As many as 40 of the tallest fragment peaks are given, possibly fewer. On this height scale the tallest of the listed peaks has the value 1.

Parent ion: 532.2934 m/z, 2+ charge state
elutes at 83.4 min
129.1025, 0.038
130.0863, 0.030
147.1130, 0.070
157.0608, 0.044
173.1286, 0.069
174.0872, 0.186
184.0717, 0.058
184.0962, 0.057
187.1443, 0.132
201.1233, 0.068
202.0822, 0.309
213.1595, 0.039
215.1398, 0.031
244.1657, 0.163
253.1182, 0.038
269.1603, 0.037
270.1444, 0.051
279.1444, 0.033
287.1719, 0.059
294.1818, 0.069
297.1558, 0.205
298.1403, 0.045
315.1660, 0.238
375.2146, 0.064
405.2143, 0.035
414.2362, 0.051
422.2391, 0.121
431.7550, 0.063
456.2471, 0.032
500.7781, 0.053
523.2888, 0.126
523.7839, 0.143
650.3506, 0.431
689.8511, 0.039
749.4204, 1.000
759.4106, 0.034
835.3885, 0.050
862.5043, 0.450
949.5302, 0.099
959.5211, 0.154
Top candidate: NSIVK(+100.02)QFK
Confidence: near certain, 99%
Modified residues: succinylation on K5
Calculated monoisotopic mass: 1062.5710 Da
Precursor mass error: +1.2 ppm
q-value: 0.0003
Protein match: Altered inheritance of mitochondria protein 41, mitochondrial (AIM41, Q12032)
Precursor neutral mass: 1062.572 Da
Residues the ladder does not order: none
Fragment ions: 749.4204 (y5+), 862.5043 (y6+), 650.3506 (y4+), 202.0822 (b2+), 315.1660 (b3+), 297.1558 (b3-H2O+), 174.0872 (a2+), 523.7839 (p-NH3++), 523.2888 (p-H2O++), 422.2391 (y3+), 949.5302 (y7+), 147.1130 (y1+), 294.1818 (y2+), 173.1286 (int(SI-CO)), 201.1233 (int(SI)), 375.2146 (y5++), 431.7550 (y6++), 287.1719 (a3+), 184.0717 (b2-H2O+), 414.2362 (b4+), 298.1403 (b3-NH3+), 213.1595 (int(IV)), 129.1025 (y1-H2O+), 405.2143 (y3-NH3+), 456.2471 (int(VK(+100.02)Q)), 130.0863 (y1-NH3+)

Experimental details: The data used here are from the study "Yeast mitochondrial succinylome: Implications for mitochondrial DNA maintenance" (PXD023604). The biological material was derived from Saccharomyces cerevisiae. Digestion: trypsin. The mass spectrometer used was LTQ Orbitrap Elite, with HCD as the fragmentation method.